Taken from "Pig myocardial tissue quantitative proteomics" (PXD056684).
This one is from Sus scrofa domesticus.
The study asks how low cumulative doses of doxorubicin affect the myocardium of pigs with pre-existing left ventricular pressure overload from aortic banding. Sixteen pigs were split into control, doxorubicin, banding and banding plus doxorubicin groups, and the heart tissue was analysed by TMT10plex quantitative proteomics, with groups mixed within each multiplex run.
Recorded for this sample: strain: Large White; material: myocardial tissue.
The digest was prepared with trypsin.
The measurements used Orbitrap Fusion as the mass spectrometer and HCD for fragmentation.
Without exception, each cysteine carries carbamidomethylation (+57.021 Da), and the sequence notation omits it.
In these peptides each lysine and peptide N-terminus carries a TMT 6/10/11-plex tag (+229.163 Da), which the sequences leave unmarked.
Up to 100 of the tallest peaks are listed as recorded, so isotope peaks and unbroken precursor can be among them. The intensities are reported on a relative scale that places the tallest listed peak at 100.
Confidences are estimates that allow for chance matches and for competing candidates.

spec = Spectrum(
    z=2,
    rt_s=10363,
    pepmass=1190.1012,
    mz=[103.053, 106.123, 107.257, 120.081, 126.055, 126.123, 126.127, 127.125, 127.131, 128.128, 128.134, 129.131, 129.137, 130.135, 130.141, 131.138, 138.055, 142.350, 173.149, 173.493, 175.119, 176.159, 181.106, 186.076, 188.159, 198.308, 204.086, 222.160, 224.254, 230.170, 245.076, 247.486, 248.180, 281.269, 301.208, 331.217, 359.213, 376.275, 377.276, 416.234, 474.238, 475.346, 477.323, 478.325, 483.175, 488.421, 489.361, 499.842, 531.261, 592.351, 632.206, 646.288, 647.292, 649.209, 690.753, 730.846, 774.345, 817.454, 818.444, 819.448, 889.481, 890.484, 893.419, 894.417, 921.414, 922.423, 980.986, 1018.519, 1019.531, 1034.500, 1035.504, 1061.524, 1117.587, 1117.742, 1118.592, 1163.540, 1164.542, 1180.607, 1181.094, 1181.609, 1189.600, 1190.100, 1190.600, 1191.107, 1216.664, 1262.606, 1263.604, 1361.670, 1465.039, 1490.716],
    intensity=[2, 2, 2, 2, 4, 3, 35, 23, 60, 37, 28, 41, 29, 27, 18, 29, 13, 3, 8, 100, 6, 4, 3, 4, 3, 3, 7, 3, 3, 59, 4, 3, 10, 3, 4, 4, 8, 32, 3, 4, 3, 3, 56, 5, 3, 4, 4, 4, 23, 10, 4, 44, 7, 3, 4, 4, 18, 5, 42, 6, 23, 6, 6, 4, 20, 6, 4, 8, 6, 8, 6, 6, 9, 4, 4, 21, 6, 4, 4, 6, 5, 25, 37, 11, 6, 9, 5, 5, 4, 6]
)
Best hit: EGDDQFLEVVEAPEDTK
Confidence in the match: 99%
Modifications: only the fixed ones
Precursor mass error: -0.7 ppm
Intensity explained: 77%
Neutral mass: 2378.188 Da
Residues whose order the peaks leave open: P13-E14
Annotation: 376.275 (y1), 477.323 (y2), 592.351 (y3), 818.444 (y5), 889.481 (y6), 1018.519 (y7), 1117.587 (y8), 1216.664 (y9), 359.213 (b1), 416.234 (b2), 531.261 (b3), 646.288 (b4), 774.345 (b5), 921.414 (b6), 1034.500 (b7), 1163.540 (b8), 1262.606 (b9), 1361.670 (b10), 1490.716 (b11), 331.217 (a1), 893.419 (a6), 1181.094 (parent-H2O++), 1190.100 (parent++), 245.076 (internal ED), 120.081 (imm F), 230.170 (whole tag), 126.123 (reporter ion), 126.127 (reporter ion), 127.125 (reporter ion), 127.131 (reporter ion), 128.128 (reporter ion), 128.134 (reporter ion), 129.131 (reporter ion), 129.137 (reporter ion), 130.135 (reporter ion), 130.141 (reporter ion), 131.138 (reporter ion), 377.276 (y1 iso1), 478.325 (y2 iso1), 647.292 (b4 iso1), 819.448 (y5 iso1), 890.484 (y6 iso1), 894.417 (a6 iso1), 922.423 (b6 iso1), 1019.531 (y7 iso1), 1035.504 (b7 iso1), 1118.592 (y8 iso1), 1164.542 (b8 iso1), 1190.600 (parent++ iso1), 1191.107 (parent++ iso2), 1263.604 (b9 iso1)